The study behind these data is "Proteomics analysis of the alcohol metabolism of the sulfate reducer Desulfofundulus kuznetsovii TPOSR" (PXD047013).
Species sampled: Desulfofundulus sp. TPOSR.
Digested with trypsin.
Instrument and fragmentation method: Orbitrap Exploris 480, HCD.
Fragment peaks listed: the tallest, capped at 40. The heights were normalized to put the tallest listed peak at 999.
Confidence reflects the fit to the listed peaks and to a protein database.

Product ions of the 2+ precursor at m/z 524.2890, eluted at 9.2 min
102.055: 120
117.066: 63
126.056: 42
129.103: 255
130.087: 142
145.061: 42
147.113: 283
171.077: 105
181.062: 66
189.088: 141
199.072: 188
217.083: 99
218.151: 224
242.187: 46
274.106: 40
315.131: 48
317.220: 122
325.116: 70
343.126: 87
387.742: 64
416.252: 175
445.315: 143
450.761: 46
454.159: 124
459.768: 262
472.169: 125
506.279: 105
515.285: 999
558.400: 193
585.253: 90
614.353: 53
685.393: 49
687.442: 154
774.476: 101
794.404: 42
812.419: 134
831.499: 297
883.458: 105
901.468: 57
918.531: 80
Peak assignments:
- 515.285: p-H2O 2+
- 831.499: y8
- 147.113: y1
- 459.768: y9 2+
- 129.103: y1-H2O
- 218.151: y2
- 558.400: y5
- 199.072: b2-H2O
- 416.252: y8 2+
- 687.442: y6
- 445.315: y4
- 130.087: y1-NH3
- 189.088: a2
- 812.419: b8-H2O
- 472.169: b5-H2O
- 317.220: y3
- 102.055: a1
- 883.458: b9-H2O
- 774.476: y7
- 217.083: b2
- 585.253: b6-H2O
- 343.126: b4-H2O
- 918.531: y9
- 387.742: y7 2+
- 117.066: internal SG-CO
- 901.468: b9
- 450.761: y9-H2O 2+
- 242.187: internal LK
- 145.061: internal SG
- 274.106: b3
Peptide call: ESGSELKVAK
P(correct): 99%
PTMs: none
Formula: C44H78N12O17
Monoisotopic mass: 1046.5608 Da
Mass error: +2.5 ppm
Explained intensity: 87%
Backbone bonds with an ion: 9 of 9
Protein match: Large ribosomal subunit protein uL10 (rplJ, A0A1M6LZF4)
Position in protein: 46-55
Neutral mass: 1046.563 Da
Order not fixed by the main ion series: none